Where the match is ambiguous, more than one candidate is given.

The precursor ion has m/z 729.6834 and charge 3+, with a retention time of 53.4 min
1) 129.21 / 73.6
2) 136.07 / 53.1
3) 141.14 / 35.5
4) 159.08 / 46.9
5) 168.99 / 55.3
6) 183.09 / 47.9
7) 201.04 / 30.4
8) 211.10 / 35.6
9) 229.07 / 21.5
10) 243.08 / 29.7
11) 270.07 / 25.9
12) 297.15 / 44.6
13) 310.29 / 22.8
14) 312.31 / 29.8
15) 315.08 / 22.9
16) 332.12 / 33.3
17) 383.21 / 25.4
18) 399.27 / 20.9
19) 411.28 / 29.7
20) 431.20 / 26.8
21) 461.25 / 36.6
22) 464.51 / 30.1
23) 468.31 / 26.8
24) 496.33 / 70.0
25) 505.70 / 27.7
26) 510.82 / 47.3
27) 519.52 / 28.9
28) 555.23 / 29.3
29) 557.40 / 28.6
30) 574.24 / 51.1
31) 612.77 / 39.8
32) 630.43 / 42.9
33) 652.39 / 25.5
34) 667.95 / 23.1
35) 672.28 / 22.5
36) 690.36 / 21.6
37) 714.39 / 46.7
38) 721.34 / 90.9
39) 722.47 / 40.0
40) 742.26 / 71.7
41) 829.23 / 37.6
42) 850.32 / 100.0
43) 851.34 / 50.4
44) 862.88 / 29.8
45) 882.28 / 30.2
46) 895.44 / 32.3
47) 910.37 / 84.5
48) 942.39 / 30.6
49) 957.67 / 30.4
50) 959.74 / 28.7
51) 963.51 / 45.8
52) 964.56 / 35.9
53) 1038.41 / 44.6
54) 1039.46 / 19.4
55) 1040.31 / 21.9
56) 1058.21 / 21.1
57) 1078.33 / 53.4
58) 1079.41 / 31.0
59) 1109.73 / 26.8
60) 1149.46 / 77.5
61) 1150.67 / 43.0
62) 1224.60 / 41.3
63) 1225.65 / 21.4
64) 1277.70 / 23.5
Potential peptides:
1. SYRSM[+15.9949]TPAQADLEFLENAK [secure, 99%]
Chemical formula: C94H147N25O33S; Theoretical neutral mass: 2186.0314 Da; Share of listed intensity explained: 42%; Backbone bonds with an ion: 10 of 18; Source protein: Protein 4.1 (Epb41, P48193); Species: Mus musculus; Order not shown by the fragments: S1-T6, P7-A8, N17-K19
Annotation:
Y immonium 136.07
y3-NH3 315.08
y3 332.12
y4 461.25
b9^2+ 519.52
b10^2+ 555.23
y5 574.24
b11^2+ 612.77
y6 721.34
y6 isotope 722.47
b6 742.26
y7 850.32
y7 isotope 851.34
b8 910.37
y8 963.51
y8 isotope 964.56
b9 1038.41
b9 isotope 1039.46
y10 1149.46
b11 1224.60
b11 isotope 1225.65
y11 1277.70

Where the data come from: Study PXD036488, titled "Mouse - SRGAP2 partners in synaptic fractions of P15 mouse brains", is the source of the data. Taxonomy: Mus musculus. The enzyme used for digestion was trypsin. Mass spectrometer Orbitrap Fusion, fragmentation HCD. Fragments were measured at unit resolution, so match them within 0.5 m/z.